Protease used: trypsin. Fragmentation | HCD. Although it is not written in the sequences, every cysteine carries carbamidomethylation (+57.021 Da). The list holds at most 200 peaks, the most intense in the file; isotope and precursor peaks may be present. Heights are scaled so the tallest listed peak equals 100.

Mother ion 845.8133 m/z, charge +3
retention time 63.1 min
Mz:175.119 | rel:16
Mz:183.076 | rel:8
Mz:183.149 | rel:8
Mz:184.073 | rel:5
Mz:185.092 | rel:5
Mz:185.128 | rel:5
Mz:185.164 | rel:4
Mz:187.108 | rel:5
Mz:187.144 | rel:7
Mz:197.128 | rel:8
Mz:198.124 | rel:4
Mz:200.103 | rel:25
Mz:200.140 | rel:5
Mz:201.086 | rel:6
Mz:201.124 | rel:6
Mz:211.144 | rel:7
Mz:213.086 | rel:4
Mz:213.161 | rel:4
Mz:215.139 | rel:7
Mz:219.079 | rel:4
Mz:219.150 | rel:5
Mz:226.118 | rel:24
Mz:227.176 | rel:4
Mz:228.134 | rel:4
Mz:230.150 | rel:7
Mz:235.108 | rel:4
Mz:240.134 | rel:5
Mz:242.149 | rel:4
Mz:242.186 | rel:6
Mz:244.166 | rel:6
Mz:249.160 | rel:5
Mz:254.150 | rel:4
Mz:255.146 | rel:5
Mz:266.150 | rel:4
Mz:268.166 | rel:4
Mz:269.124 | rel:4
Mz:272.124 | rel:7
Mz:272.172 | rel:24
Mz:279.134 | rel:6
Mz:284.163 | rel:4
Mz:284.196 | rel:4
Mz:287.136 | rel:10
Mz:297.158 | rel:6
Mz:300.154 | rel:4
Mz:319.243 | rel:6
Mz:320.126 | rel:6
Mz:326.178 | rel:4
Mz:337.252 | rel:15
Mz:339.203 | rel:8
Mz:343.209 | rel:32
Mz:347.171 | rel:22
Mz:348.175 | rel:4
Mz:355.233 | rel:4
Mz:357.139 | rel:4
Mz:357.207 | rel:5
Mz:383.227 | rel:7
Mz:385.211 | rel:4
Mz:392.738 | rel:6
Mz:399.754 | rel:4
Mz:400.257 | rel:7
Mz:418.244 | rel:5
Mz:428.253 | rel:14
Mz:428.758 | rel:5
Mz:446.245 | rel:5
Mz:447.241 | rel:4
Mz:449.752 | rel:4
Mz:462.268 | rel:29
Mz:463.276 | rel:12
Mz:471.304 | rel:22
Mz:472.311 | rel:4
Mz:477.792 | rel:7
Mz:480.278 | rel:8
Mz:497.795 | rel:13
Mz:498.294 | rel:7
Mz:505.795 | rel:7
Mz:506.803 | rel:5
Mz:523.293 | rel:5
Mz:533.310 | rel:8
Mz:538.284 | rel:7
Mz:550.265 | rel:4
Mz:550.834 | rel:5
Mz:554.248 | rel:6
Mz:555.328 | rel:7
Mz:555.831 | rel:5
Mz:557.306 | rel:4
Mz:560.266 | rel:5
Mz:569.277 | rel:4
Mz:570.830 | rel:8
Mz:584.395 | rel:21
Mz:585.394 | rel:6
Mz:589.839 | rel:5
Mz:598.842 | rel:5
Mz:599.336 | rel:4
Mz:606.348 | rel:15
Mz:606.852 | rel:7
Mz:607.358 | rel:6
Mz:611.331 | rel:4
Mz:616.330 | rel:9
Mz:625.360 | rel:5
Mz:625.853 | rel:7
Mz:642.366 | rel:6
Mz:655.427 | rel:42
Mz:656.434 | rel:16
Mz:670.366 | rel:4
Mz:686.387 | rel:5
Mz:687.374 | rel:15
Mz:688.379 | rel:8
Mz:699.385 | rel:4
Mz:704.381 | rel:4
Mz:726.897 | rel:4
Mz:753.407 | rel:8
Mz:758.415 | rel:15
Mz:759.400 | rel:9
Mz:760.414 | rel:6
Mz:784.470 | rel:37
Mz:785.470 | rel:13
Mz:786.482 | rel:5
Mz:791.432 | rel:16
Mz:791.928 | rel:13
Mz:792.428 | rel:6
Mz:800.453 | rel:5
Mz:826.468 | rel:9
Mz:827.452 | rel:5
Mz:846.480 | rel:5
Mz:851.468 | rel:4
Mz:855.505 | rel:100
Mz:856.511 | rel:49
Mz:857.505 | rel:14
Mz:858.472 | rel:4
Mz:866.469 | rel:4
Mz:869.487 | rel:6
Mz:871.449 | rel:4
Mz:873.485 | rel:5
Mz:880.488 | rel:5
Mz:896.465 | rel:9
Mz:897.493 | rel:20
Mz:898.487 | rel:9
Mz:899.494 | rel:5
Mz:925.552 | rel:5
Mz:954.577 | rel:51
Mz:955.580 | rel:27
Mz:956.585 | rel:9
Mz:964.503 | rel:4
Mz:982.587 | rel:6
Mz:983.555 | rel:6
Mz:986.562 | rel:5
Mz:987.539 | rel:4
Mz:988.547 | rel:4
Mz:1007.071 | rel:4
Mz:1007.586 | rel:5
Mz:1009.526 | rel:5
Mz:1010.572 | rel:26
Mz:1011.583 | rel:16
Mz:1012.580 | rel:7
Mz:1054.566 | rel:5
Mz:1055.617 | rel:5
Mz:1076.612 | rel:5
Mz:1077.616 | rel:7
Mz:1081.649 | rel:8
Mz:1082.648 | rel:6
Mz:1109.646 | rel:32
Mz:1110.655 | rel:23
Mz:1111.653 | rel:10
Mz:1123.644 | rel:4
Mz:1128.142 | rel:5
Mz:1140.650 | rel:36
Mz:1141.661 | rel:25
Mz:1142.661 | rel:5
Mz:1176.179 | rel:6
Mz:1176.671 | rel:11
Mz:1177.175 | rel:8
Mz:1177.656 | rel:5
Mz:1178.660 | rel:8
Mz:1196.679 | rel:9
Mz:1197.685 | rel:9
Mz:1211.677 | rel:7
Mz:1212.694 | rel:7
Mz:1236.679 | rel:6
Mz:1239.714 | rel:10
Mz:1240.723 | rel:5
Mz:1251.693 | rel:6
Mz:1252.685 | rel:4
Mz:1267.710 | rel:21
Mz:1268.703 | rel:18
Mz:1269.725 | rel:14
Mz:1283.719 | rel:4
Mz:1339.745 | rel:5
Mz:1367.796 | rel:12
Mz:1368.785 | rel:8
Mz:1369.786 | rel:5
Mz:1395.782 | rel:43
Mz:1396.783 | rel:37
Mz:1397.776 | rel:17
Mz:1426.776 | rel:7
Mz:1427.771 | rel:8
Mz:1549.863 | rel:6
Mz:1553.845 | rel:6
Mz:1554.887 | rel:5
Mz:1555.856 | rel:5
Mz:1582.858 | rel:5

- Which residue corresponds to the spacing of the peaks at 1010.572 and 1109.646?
  Spacing 99.074 -> valine (V), residue mass 99.068.

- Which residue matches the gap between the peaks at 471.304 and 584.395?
  Spacing 113.091 -> leucine or isoleucine (L/I), residue mass 113.084.

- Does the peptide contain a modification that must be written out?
  Yes, the following: acetylation on the N-terminus.

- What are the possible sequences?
  (+42.01)-AAPQLFRALVSAQWVAEALKAPR (confidence 99%)

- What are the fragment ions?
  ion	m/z
y1+	175.119
internal AE-H2O	183.076
b2+	185.092
internal AL	185.128
internal LV-CO	185.164
internal VS	187.108
internal PQ-CO	198.124
internal AQ	200.103
internal KA	200.140
internal AE	201.086
internal LV	213.161
internal PQ	226.118
internal QL	242.149
internal LK	242.186
a3+	254.150
y2-NH3+	255.146
internal SAQ-H2O	269.124
internal AEA	272.124
y2+	272.172
internal ALV	284.196
internal SAQ	287.136
internal APQ	297.158
internal VAE	300.154
y3-NH3+	326.178
internal PQL	339.203
y3+	343.209
internal AEAL	385.211
y7++	392.738
y8++	428.253
y8++ 13C	428.758
y4+	471.304
y4+ 13C	472.311
y9++	477.792
b9++	505.795
b5+	523.293
b10++	555.328
b10++ 13C	555.831
y10++	570.830
y5+	584.395
y5+ 13C	585.394
b11-H2O++	589.839
b11++	598.842
b12-H2O++	625.360
b12-NH3++	625.853
a6+	642.366
y6+	655.427
y6+ 13C	656.434
b6+	670.366
y7+	784.470
y7+ 13C	785.470
b14++	791.432
b14++ 13C	791.928
b14++ 13C2	792.428
b7+	826.468
y8+	855.505
y8+ 13C	856.511
b8+	897.493
y9+	954.577
y9+ 13C	955.580
y9+ 13C2	956.585
a9+	982.587
y18++	1007.071
b9+	1010.572
b9+ 13C	1011.583
b9+ 13C2	1012.580
a10+	1081.649
a10+ 13C	1082.648
b10+	1109.646
b10+ 13C	1110.655
b10+ 13C2	1111.653
y10-NH3+	1123.644
y10+	1140.650
y10+ 13C	1141.661
y10+ 13C2	1142.661
y21++	1176.179
y21++ 13C	1176.671
y21++ 13C2	1177.175
b11-H2O+	1178.660
b11+	1196.679
b11+ 13C	1197.685
y22++	1211.677
y11-NH3+	1251.693
b12+	1267.710
b12+ 13C	1268.703
y12+	1339.745
b13+	1395.782
b13+ 13C	1396.783
b13+ 13C2	1397.776
y13+	1426.776
y13+ 13C	1427.771

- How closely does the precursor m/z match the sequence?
  The expected m/z is 845.8113, making the error +2.3 ppm.

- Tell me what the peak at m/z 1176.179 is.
  That's y21++ at m/z 1176.179, in other words the last 21 residues (PQLFRALVSAQWVAEALKAPR), charge 2+.

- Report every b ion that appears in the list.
  b2, b5, b6, b7, b8, b9, b10, b11, b12, b13 and b14.